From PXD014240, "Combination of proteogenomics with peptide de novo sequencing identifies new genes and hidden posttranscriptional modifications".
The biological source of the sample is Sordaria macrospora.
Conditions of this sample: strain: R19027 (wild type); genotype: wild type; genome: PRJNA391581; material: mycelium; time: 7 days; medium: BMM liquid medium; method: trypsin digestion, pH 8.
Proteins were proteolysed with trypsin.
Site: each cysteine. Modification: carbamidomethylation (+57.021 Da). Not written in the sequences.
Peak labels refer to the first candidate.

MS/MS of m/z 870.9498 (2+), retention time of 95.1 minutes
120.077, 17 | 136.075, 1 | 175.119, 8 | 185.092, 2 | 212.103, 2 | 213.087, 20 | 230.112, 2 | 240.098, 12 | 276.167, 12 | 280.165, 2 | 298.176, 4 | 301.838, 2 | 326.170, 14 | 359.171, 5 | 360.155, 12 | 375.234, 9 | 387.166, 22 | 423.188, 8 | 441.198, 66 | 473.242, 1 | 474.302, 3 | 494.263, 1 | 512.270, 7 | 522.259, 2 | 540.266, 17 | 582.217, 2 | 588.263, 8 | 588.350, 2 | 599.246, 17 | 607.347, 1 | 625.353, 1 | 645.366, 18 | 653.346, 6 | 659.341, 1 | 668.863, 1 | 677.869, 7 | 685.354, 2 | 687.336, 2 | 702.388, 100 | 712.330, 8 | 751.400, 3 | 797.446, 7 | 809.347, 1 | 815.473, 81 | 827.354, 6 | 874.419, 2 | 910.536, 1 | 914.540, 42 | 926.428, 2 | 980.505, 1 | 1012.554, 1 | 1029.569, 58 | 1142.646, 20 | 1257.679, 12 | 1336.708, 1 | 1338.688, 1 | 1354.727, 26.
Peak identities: y1 (175.119) | int PD-CO (185.092) | a2 (212.103) | int PD (213.087) | b2 (240.098) | y2 (276.167) | int PDL (326.170) | a3 (359.171) | int FPD (360.155) | y3 (375.234) | b3 (387.166) | int PDLD (441.198) | int FPDL (473.242) | y4 (474.302) | int PDLDV (540.266) | b5-NH3 (582.217) | y5 (588.350) | b5 (599.246) | y6 (645.366) | int PDLDVI (653.346) | y13-H2O++ (668.863) | y13++ (677.869) | y7 (702.388) | b6 (712.330) | y14++ (751.400) | b7-H2O (809.347) | y8 (815.473) | b7 (827.354) | y9 (914.540) | b8 (926.428) | y10 (1029.569) | y11 (1142.646) | y12 (1257.679) | y13 (1354.727)
Match: (-17.03)-QQFPDLDVIGGNVVTR
Est. probability: 0.99
Modified residues: cyclisation to pyroglutamate on the N-terminus | Chemical formula: C77H121N21O25 | Calculated mass: 1739.8842 Da | Precursor error: +0.5 ppm | Bond coverage: 14 of 15 | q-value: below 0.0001 | Taxon: Sordaria macrospora | Precursor neutral mass: 1739.885 Da | Order not shown by the fragments: Q1-Q2